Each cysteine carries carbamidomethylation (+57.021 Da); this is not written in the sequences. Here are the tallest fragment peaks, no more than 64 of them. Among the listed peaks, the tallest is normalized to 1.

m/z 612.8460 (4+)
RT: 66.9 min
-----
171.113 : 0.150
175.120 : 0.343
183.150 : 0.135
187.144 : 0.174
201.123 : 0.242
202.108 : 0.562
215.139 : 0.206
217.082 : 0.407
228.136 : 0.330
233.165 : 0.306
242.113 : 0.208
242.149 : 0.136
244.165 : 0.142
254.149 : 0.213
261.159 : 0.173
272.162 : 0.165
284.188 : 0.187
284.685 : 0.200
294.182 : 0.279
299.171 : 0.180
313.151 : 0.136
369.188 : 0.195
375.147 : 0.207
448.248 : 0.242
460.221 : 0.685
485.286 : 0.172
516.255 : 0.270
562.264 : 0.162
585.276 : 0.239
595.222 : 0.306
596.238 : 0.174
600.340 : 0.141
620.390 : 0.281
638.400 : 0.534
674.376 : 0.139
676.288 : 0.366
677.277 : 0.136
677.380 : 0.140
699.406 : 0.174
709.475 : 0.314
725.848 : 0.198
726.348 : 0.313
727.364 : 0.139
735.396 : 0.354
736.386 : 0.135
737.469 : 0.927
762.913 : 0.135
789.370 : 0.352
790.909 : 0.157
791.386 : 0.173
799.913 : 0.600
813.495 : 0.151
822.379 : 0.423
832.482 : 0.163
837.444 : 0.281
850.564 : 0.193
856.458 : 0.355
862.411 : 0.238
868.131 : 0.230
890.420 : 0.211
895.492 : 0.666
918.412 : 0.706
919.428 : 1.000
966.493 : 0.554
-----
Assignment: ALRPLSVLEDEAGHKLSPAAVFK
P(correct): 0.90
Monoisotopic mass: 2447.3536 Da | Share of listed intensity explained: 22% | Cleavages seen: 5 of 22 | Protein match: Thioredoxin domain-containing protein (Esi_0021_0053, D7FR43) | Measured neutral mass: 2447.355 Da
Matched peaks: y2 (294.182) | y14²⁺ (735.396) | y15²⁺ (799.913) | y16²⁺ (856.458) | b6 (638.400) | b7 (737.469) | y15-H2O²⁺ (790.909) | b6-H2O (620.390) | b14-NH3²⁺ (736.386) | a7 (709.475) | internal-AAV (242.149)

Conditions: Derived from Ectocarpus siliculosus. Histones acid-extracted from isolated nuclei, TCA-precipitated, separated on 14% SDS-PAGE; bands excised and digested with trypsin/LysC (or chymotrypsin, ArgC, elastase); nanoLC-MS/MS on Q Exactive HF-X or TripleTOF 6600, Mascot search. Sample details: strain: Ec32; material: histones from isolated nuclei; extract: acid-extracted histones, SDS-PAGE gel band, protease digest. Enzyme: trypsin. Spectra were recorded on Q Exactive HF-X using HCD fragmentation.